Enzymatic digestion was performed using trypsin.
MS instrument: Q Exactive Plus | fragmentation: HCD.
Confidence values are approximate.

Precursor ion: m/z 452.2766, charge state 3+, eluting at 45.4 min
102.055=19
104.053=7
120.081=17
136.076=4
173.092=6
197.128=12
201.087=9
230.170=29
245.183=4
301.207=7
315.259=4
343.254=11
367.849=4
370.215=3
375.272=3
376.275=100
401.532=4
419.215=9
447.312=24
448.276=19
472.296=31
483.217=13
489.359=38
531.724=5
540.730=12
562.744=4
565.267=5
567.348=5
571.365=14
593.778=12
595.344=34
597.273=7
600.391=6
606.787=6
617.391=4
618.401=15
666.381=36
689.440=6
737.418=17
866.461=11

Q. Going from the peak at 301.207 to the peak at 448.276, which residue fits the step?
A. That is a gap of 147.069, so it matches phenylalanine (F) (residue mass 147.068).

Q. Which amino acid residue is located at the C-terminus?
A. K, lysine.

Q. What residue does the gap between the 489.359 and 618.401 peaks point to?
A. Subtraction gives 129.042, which matches the residue mass of glutamate (E) (129.043).

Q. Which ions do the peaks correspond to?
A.
immonium E	102.055
immonium F	120.081
int AE-CO	173.092
int AE	201.087
intact tag	230.170
y2++	245.183
b1	301.207
y1	376.275
b2	448.276
y2	489.359
a3	567.348
b3	595.344
y3-H2O	600.391
y3	618.401
b4	666.381
y4	689.440
b5	737.418
b6	866.461

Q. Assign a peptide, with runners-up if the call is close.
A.
* (tmt)-AFFAAEIK(tmt) [very high, 99%]

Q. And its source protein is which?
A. 3-oxoacyl-[acyl-carrier-protein] reductase (fabG, A0ABX6NDE0), residues 72 to 79; it is shared, with other genes numbering 1.

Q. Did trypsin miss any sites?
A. None.

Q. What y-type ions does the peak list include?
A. y1, y2, y3 and y4.

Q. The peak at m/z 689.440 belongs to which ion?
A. At m/z 689.440: y4, corresponding to the last 4 residues (AEIK), charge 1+.